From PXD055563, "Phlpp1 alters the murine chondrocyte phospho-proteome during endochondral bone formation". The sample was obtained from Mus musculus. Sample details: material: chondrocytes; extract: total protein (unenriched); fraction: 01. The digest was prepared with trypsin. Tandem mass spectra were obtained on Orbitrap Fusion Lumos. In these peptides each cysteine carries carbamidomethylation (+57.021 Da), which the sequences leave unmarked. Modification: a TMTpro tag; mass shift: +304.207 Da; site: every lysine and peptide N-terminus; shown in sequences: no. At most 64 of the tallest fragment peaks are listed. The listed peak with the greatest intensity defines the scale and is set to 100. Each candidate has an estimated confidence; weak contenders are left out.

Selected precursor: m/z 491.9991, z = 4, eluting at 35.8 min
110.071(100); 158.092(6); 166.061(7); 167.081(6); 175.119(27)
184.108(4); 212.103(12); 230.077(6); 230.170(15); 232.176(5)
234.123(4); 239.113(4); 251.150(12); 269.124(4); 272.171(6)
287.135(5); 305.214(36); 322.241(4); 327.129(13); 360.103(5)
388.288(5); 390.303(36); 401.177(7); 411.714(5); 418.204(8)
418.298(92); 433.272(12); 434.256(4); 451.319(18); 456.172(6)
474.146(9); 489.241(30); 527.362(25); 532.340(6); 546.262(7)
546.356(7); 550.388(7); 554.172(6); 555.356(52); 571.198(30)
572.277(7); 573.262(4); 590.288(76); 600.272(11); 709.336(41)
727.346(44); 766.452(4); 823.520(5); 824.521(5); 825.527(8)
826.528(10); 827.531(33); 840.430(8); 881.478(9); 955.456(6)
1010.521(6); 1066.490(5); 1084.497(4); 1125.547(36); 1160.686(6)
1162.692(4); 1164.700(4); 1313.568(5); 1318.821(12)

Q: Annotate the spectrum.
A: 110.071 = imm. H; 158.092 = y1-NH3; 175.119 = y1; 184.108 = internal PN-CO; 212.103 = internal PN; 230.077 = internal ND; 239.113 = internal HT; 251.150 = internal IH; 287.135 = y2-NH3; 305.214 = cleaved tag; 327.129 = internal PND; 360.103 = internal DED; 390.303 = a1; 401.177 = y3-NH3; 411.714 = y7-H2O^2+; 418.204 = y3; 418.298 = b1; 456.172 = internal PNDE; 474.146 = internal NDED; 489.241 = y4; 527.362 = a2; 555.356 = b2; 571.198 = internal PNDED; 572.277 = y5-H2O; 573.262 = y5-NH3; 590.288 = y5; 600.272 = y10^2+; 709.336 = y6-H2O; 727.346 = y6; 766.452 = b4; 840.430 = y7; 881.478 = b5; 955.456 = y8; 1010.521 = b6; 1066.490 = y9-H2O; 1084.497 = y9; 1125.547 = b7; 1313.568 = y11

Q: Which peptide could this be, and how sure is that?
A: LHPNDEDIHTANER (firm)

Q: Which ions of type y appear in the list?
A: y1, y3, y4, y5, y6, y7, y8, y9, y10 and y11.

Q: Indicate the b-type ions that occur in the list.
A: b1, b2, b4, b5, b6 and b7.

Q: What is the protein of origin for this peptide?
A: Argininosuccinate lyase (Asl, Q91YI0), residues 81 to 94.

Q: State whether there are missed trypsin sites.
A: There are none.